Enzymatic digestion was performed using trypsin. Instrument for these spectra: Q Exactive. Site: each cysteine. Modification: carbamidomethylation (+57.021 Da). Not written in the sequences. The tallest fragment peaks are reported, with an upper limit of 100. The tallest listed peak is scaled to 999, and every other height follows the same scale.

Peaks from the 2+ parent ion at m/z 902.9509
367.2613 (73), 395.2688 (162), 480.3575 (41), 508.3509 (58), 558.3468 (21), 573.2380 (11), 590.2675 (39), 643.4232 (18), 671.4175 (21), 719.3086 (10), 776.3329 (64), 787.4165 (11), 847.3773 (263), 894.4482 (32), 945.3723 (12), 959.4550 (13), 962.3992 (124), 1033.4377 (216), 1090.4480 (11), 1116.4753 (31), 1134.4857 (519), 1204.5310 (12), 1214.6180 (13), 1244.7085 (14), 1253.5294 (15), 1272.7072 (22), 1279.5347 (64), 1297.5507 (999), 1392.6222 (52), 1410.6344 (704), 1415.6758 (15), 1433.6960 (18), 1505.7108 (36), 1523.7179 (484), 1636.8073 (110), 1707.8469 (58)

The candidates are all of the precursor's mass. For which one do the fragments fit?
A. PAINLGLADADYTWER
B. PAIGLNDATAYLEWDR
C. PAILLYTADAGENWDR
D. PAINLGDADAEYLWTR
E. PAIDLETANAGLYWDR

C: PAILLYTADAGENWDR. Count the b and y ions that match: 4 for A, 3 for B, 15 for C, 3 for D and 3 for E.

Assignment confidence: 99%
Fragment matches: b4 at 395.27 | a5 at 480.36 | b5 at 508.35 | y4-NH3 at 573.24 | y4 at 590.27 | a6 at 643.42 | b6 at 671.42 | y5 at 719.31 | y6 at 776.33 | y7 at 847.38 | precursor-NH3++ at 894.45 | y8-NH3 at 945.37 | y8 at 962.40 | y9 at 1033.44 | y10-H2O at 1116.48 | y10 at 1134.49 | y11-H2O at 1279.53 | y11 at 1297.55 | y12-H2O at 1392.62 | y12 at 1410.63 | y13-H2O at 1505.71 | y13 at 1523.72 | y14 at 1636.81 | y15 at 1707.85